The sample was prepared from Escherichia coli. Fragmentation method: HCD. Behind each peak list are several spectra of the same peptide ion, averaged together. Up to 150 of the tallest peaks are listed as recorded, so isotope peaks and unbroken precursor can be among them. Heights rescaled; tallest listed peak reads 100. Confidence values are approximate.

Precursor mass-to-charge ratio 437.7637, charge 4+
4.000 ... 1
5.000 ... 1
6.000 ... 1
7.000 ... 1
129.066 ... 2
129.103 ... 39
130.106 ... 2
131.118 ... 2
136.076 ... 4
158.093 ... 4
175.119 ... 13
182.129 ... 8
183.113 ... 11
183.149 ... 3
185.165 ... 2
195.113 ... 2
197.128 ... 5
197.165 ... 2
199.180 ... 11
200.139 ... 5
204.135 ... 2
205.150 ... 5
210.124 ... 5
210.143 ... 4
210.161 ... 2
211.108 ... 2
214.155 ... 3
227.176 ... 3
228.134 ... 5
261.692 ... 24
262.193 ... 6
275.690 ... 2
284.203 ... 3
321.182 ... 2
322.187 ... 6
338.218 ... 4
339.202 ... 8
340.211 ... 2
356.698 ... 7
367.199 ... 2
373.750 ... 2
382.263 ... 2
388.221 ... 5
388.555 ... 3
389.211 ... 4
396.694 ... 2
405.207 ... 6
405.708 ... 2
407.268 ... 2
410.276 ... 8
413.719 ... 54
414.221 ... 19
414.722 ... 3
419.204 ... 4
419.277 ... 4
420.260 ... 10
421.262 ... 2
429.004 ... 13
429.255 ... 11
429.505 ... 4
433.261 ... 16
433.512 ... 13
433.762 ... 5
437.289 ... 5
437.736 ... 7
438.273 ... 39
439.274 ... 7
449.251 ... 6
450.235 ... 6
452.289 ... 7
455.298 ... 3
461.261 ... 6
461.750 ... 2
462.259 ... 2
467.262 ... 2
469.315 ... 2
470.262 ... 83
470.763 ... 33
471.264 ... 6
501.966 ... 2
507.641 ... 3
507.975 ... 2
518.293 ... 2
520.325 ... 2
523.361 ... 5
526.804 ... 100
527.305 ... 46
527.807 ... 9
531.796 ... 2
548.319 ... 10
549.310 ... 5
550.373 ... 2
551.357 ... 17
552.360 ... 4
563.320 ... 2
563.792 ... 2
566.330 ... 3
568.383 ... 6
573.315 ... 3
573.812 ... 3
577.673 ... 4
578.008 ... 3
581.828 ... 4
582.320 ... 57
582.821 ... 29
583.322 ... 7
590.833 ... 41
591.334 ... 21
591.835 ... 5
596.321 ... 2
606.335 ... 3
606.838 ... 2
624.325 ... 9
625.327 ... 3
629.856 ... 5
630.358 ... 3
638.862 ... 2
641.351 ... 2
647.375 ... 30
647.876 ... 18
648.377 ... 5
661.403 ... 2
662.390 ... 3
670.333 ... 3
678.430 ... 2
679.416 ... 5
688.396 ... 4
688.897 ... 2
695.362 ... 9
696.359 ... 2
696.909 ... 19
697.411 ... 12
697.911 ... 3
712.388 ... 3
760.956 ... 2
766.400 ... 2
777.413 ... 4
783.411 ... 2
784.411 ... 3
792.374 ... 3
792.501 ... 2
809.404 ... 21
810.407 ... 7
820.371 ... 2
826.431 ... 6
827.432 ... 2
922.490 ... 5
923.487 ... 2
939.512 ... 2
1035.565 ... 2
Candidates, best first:
1. QVKVLQLINAYRFR - high
Elemental formula: C81H134N24O19 | Share of listed intensity explained: 70% | Protein match: 2-oxoglutarate dehydrogenase E1 component (sucA, P0AFG3) | Organism: Escherichia coli
Ion assignments: y8(2+) 526.80; y7(2+) 470.26; y9-NH3(2+) 582.32; y6(2+) 413.72; y8(2+) isotope 527.31; y9(2+) 590.83; y7(2+) isotope 470.76; y10(2+) 647.38; y9-NH3(2+) isotope 582.82; y9(2+) isotope 591.33; y6-NH3 809.40; y11(2+) 696.91; y6(2+) isotope 414.22; y10(2+) isotope 647.88; b5-NH3 551.36; p-H2O(4+) 433.26; p-NH3(4+) 433.51; y1 175.12; y11(2+) isotope 697.41; internal-LI-CO 199.18; y8(2+) 2nd isotope 527.81; y4-NH3 624.33; y5-NH3 695.36; b3-NH3 339.20; y6-NH3 isotope 810.41; y5(2+) 356.70; y9-NH3(2+) 2nd isotope 583.32; y6-NH3(2+) 405.21; y6 826.43; y3-NH3 461.26; b5 568.38; y7(2+) 2nd isotope 471.26; y2 322.19; a2 200.14; b2-H2O 210.12; b2 228.13; y7-NH3 922.49; y9(2+) 2nd isotope 591.84; b6-NH3 679.42; p-NH3(4+) isotope 433.76; y10(2+) 2nd isotope 648.38; b3-H2O 338.22; immonium Y 136.08; b5-NH3 isotope 552.36; y11-NH3(2+) 688.40; y1-NH3 158.09; y12(3+) 507.64; y11(2+) 2nd isotope 697.91; internal-LI 227.18; y6(2+) 2nd isotope 414.72; y5 712.39; b4 455.30; y4-NH3 isotope 625.33; y7-NH3(2+) 461.75; y12(3+) isotope 507.98; b5-H2O(2+) 275.69; y6 isotope 827.43; y8-NH3(2+) 518.29; y11-NH3(2+) isotope 688.90; y5-NH3 isotope 696.36; y10-NH3(2+) 638.86; y4 641.35; y12(2+) 760.96; y6-NH3(2+) isotope 405.71; b6-H2O 678.43; b2-NH3 211.11; b5-H2O 550.37; y7-NH3 isotope 923.49; y7 939.51; internal-KVLQ 469.32; b6-NH3(2+) 340.21; b7-NH3 792.50; y7-NH3(2+) isotope 462.26; y8-NH3 1035.57; y4(2+) 321.18